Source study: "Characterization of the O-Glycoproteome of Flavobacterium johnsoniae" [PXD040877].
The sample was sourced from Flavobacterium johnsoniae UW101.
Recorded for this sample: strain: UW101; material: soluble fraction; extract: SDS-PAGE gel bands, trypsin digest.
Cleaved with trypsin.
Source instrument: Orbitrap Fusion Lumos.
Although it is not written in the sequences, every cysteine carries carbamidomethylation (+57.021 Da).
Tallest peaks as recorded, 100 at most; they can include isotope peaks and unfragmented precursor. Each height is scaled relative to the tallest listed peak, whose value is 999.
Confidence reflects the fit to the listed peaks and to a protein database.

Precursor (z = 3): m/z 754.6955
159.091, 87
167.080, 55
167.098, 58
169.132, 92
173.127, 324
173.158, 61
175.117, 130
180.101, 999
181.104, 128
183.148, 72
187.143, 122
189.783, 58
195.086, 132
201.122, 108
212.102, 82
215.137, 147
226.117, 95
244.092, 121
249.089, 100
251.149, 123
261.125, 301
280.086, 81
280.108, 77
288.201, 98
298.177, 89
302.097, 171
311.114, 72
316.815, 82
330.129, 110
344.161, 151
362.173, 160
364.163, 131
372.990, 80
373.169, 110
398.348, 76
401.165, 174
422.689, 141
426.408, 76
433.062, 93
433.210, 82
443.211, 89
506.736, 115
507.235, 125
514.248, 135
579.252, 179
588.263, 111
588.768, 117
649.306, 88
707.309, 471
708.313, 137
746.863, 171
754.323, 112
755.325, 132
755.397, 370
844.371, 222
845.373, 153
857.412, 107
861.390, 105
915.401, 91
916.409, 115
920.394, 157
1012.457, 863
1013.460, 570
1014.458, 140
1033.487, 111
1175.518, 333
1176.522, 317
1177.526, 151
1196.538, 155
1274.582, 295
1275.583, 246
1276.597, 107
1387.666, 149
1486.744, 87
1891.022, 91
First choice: IM[+15.9949]TLADDVIVYPAHGAGSACGK
Match confidence: 99%
Lower-ranked matches: n/a
Mods: oxidation on M2
Precursor error: -7.7 ppm
Cleavages seen: 12 of 21
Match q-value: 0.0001
Protein match: Beta-lactamase domain protein (Fjoh_4881, A5FA92)
Protein positions: 169-190
Order not fixed by the main ion series: I1-M2, L4-D7, G15-A16, G17-A19, C20-K22
Interpreted peaks: 1012.457 = y11, 1013.460 = y11 M+1, 707.309 = y8, 1175.518 = y12, 1176.522 = y12 M+1, 261.125 = b2, 1274.582 = y13, 1275.583 = y13 M+1, 844.371 = y9, 579.252 = y6, 401.165 = internal-ADDV, 302.097 = internal-ADD, 362.173 = b3, 845.373 = y9 M+1, 344.161 = b3-H2O, 1177.526 = y12 M+2, 1387.666 = y14, 422.689 = y9++, 1014.458 = y11 M+2, 708.313 = y8 M+1, 364.163 = y3, 507.235 = y11++ M+1, 588.768 = y12++ M+1, 506.736 = y11++, 588.263 = y12++, 330.129 = internal-DDV, 1276.597 = y13 M+2, 915.401 = y10, 443.211 = internal-DDVI, 298.177 = b3-CH4SO, 1486.744 = y15, 433.210 = internal-M[+15.9949]TLA